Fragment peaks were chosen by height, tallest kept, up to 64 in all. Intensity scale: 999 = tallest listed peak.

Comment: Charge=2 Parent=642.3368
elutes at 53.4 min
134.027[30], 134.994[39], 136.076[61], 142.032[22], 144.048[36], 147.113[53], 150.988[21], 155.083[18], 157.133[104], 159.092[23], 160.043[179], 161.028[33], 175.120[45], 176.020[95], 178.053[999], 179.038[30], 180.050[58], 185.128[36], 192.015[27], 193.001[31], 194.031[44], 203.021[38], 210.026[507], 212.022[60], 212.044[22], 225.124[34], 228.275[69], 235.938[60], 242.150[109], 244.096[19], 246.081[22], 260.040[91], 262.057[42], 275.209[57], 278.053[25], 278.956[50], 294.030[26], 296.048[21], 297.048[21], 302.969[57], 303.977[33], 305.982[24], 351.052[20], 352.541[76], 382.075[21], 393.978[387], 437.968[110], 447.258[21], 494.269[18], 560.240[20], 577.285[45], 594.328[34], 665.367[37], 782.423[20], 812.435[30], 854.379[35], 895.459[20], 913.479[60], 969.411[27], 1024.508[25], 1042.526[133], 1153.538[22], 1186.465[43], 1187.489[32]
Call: LQETFAFGDKK, probability 0.90
Theoretical neutral mass: 1282.6558 Da | Bonds covered: 8 of 10 | Measured neutral mass: 1282.659 Da
Interpreted peaks: [(147.113, "y1"), (225.124, "b2-NH3"), (242.150, "b2"), (275.209, "y2"), (447.258, "y4"), (577.285, "y10-NH3^2+"), (594.328, "y5"), (665.367, "y6"), (812.435, "y7"), (895.459, "y8-H2O"), (913.479, "y8"), (1024.508, "y9-H2O"), (1042.526, "y9")]

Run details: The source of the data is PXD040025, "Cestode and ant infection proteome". Source organism: Temnothorax nylanderi. The sample was digested using trypsin. Which instrument and fragmentation? Q Exactive HF and HCD.